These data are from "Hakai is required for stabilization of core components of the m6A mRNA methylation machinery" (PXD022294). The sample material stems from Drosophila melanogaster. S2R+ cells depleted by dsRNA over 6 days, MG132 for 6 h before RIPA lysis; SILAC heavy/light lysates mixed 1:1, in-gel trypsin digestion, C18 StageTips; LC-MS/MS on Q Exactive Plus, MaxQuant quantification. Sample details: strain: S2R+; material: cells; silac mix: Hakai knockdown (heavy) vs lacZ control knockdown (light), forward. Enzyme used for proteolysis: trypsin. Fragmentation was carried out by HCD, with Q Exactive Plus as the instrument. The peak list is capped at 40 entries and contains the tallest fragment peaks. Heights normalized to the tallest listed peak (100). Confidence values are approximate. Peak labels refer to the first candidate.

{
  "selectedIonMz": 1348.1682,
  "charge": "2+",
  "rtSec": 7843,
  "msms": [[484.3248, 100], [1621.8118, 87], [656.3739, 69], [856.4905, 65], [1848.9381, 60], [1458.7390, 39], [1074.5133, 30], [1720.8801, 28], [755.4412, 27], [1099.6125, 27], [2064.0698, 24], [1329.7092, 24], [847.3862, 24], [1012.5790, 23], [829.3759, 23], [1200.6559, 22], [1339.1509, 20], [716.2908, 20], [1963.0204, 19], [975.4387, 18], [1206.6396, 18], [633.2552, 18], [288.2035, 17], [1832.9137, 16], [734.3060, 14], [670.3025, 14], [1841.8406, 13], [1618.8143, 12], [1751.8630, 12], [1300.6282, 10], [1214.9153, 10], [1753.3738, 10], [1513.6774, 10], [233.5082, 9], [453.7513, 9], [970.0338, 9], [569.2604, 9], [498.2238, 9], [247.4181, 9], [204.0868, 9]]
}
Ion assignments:
mz,ion
288.2035,y_2
484.3248,y_4
656.3739,y_6
755.4412,y_7
856.4905,y_8
1012.5790,y_10
1099.6125,y_11
1200.6559,y_12
1329.7092,y_13
1458.7390,y_14
1621.8118,y_15
1720.8801,y_16
1848.9381,y_17
633.2552,b_6
734.3060,b_7
847.3862,b_8
975.4387,b_9
1074.5133,b_10
498.2238,b_5-CH4SO
569.2604,b_6-CH4SO
670.3025,b_7-CH4SO
716.2908,b_7-H2O
829.3759,b_8-H2O
1339.1509,parent-H2O++
Interpretation: LEGDM(+15.99)ATIQVYEETSGVTVGDPVLR
Conf.: 99%
Alternatives: none
Modifications: oxidation on M5
Precursor error: +5.9 ppm
Intensity explained: 80%
Backbone bonds with an ion: 15 of 24
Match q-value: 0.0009
Neutral mass: 2694.322 Da